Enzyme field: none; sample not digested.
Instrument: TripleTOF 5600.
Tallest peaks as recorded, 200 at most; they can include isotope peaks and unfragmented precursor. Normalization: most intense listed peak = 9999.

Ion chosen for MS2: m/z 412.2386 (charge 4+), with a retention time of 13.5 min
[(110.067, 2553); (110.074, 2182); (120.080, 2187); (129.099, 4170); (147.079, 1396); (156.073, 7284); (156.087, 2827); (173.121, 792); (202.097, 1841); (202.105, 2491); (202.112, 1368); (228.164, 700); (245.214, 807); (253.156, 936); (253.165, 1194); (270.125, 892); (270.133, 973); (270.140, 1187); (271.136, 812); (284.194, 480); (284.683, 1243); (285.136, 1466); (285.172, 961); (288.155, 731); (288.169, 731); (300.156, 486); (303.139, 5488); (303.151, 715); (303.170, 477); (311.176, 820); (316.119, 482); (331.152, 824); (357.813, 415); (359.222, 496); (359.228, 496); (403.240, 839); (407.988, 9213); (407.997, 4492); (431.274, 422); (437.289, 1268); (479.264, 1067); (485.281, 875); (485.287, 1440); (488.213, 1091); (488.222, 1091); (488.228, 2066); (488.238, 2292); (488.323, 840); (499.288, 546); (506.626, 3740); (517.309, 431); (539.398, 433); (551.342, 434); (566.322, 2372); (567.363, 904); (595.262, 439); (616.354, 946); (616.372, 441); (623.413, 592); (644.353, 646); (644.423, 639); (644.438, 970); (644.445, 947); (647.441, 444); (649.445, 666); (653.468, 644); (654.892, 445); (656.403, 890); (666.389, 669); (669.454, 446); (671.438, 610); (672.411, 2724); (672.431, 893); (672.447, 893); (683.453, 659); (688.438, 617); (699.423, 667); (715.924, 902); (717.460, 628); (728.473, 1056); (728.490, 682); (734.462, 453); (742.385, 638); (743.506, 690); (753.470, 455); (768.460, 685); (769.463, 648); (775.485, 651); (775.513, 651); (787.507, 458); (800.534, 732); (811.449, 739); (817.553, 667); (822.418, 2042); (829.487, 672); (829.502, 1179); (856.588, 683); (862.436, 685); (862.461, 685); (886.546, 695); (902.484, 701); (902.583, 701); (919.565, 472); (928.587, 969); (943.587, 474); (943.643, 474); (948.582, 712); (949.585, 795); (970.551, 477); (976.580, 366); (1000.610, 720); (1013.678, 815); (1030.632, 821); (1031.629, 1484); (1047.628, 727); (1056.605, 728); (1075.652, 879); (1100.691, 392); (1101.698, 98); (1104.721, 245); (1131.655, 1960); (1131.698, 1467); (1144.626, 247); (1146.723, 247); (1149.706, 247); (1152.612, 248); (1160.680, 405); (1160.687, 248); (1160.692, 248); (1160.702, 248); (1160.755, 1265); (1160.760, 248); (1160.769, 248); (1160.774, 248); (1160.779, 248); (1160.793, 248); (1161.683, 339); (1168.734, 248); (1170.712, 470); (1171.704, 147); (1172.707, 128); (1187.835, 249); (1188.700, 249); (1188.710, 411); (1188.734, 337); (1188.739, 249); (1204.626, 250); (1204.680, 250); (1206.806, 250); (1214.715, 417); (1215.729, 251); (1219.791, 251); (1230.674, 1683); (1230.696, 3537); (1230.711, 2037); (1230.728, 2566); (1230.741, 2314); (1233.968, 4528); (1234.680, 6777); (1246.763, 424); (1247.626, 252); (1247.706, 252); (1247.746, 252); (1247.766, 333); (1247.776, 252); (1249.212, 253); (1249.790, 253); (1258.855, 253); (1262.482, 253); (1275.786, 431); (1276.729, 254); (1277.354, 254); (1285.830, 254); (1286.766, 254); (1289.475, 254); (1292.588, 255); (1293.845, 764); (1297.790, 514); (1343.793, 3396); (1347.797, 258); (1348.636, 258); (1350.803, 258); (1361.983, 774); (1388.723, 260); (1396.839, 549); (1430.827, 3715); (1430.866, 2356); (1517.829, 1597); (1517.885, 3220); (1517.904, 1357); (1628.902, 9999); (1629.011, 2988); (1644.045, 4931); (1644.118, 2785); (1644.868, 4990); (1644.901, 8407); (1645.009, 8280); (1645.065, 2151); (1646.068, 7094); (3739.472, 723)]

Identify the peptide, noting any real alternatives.
1. KSSLVLRFVKGQFH, good, 90%

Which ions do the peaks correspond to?
110.074  immonium H
120.080  immonium F
156.073  y1
285.136  y2-H2O
288.155  y7 3+
300.156  y5-NH3 2+
303.151  y2
303.170  b3
403.240  int. RFV
407.988  precursor-NH3 4+
488.228  y4
506.626  y13 3+
566.322  y9 2+
672.411  b12 2+
715.924  y12 2+
862.461  y7
1030.632  b9
1131.655  y9
1230.711  y10
1343.793  b12
1430.827  y12
1517.885  y13

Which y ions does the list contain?
y1, y2, y4, y7, y9, y10, y12 and y13.

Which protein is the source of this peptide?
Ras-related protein Rab-5A (RAB5A, P20339), residues 33 to 46 (not unique: other genes encoding it, 2).

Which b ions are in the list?
b3, b9 and b12.